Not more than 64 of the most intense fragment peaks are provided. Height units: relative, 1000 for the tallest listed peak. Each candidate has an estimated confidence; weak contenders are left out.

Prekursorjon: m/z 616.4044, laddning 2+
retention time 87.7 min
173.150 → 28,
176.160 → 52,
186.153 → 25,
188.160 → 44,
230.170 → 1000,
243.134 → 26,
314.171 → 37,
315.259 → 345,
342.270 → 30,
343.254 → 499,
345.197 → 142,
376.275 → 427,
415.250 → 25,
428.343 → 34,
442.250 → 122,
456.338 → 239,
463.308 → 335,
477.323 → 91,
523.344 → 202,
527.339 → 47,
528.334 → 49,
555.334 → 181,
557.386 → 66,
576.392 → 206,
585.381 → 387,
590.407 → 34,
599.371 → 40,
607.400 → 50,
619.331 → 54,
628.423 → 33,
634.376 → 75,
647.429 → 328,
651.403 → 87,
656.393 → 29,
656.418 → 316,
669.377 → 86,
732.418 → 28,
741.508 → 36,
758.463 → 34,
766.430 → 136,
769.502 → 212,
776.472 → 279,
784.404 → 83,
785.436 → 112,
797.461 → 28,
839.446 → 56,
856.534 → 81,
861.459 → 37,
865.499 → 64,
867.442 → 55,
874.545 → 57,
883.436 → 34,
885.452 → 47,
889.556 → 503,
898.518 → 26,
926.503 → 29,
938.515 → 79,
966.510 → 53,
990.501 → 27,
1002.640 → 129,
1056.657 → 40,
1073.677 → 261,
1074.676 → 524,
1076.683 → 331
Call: (+229.16)-LIEALSK(+229.16)
P(correct): 70%
Other contenders: (+229.16)-ILEALSK(+229.16) 20%; (+229.16)-ILEAISK(+229.16) 5%
These differ only by I and L, which have the same mass.
Annotated peaks (top candidate): 230.170: whole tag; 243.134: int(IE); 314.171: int(IEA); 315.259: a1; 343.254: b1; 376.275: y1; 428.343: a2; 456.338: b2; 463.308: y2; 557.386: a3; 576.392: y3; 585.381: b3; 607.400: prec-H2O++; 628.423: a4; 647.429: y4; 656.418: b4; 741.508: a5; 758.463: y5-H2O; 769.502: b5; 776.472: y5; 856.534: b6; 889.556: y6
Another precursor seems to contribute: (+229.16)-DPLNDTVVDQFK(+229.16), 3+, precursor 617.01. Ions: 442.250: b2; 523.344: y2; 555.334: b3; 651.403: y3; 669.377: b4; 766.430: y4; 784.404: b5; 865.499: y5; 885.452: b6

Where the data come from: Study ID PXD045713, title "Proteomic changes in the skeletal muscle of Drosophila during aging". Sample species: Drosophila melanogaster. Recorded for this sample: run type: fraction series; strain: w1118; material: thorax (skeletal muscle), male; mixed conditions: age 1 week and 8 weeks; fraction: 10. Enzymatic digestion was performed using trypsin. Peptides were fragmented with HCD and the spectra were recorded on Orbitrap Fusion.